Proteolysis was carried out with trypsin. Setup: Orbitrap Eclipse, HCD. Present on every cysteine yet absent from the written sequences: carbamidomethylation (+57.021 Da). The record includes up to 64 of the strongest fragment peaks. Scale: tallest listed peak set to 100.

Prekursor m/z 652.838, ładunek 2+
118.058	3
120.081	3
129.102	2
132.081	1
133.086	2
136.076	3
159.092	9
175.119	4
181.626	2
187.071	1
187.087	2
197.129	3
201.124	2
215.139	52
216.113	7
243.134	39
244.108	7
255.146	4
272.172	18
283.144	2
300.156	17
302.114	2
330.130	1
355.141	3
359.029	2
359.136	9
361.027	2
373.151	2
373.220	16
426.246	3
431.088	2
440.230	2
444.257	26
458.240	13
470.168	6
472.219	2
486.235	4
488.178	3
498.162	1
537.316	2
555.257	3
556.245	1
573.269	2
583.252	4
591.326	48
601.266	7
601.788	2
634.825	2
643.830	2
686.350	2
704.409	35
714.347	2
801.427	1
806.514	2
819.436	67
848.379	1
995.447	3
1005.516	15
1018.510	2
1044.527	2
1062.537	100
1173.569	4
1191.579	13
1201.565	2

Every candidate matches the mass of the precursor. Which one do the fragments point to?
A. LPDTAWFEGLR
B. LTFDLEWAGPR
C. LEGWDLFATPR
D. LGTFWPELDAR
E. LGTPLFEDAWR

Final answer: C, LEGWDLFATPR. Match counts for b and y ions: 2 for A, 4 for B, 15 for C, 2 for D and 2 for E.

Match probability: 0.99
Peaks accounted for: {"1062.537": "y9", "819.436": "y7", "215.139": "a2", "591.326": "y5", "243.134": "b2", "704.409": "y6", "444.257": "y4", "272.172": "y2", "300.156": "b3", "373.220": "y3", "1005.516": "y8", "458.240": "a4", "1191.579": "y10", "159.092": "immonium W", "359.136": "internal GWD", "244.108": "internal GW", "216.113": "internal GW-CO", "601.266": "b5", "1173.569": "y10-H2O", "583.252": "b5-H2O", "255.146": "y2-NH3", "175.119": "y1", "486.235": "b4", "488.178": "internal EGWD", "120.081": "immonium F", "355.141": "internal EGW-H2O", "426.246": "y4-H2O", "472.219": "internal GWDL", "643.830": "prec-H2O 2+", "714.347": "b6", "1044.527": "y9-H2O", "302.114": "internal WD", "573.269": "a5", "686.350": "a6", "373.151": "internal EGW", "187.071": "internal EG", "801.427": "y7-H2O"}